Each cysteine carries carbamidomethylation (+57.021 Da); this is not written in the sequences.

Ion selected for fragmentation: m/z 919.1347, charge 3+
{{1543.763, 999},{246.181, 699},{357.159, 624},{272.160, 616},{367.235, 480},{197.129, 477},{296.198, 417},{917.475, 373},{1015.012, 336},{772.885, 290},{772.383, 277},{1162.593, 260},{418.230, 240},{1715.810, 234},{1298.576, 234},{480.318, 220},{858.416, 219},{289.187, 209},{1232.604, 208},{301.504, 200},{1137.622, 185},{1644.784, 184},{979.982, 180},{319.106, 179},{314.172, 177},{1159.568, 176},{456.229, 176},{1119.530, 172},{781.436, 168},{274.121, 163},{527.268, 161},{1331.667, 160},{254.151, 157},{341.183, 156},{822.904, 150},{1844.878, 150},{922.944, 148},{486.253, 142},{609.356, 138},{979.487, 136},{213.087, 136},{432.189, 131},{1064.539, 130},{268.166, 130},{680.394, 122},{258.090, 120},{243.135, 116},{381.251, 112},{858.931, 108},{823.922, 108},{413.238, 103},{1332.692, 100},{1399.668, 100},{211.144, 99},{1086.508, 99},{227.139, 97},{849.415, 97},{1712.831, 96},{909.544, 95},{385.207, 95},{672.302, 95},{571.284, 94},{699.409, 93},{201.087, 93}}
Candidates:
1. SAICPVVALEATPDVLSDVREDGDVK - 0.99
Modifications: only the fixed ones
Share of listed intensity explained: 73%
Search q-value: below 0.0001
Marked peaks:
y14	1543.763
y2	246.181
internal CPV	357.159
b3	272.160
internal PVVA	367.235
internal PV	197.129
internal PVV	296.198
y8	917.475
y19++	1015.012
y14++ iso1	772.885
y14++	772.383
y22++	1162.593
y4	418.230
internal PVVAL	480.318
y16++	858.416
y11	1232.604
y15	1644.784
y18++ iso1	979.982
internal ALE	314.172
internal CPVV	456.229
y10	1119.530
internal IC	274.121
y12	1331.667
b3-H2O	254.151
y15++	822.904
y17	1844.878
y17++	922.944
internal PVVALE	609.356
y18++	979.487
internal PD	213.087
b4	432.189
y20++	1064.539
internal CP	258.090
internal LE	243.135
internal VALE	413.238
y16-H2O++	849.415
internal ALEA	385.207
internal EA	201.087

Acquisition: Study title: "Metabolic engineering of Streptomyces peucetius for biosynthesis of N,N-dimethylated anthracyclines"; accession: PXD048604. Sample source (organism): Streptomyces peucetius subsp. caesius. Enzyme: trypsin. Instrument = Q Exactive HF; fragmentation = HCD.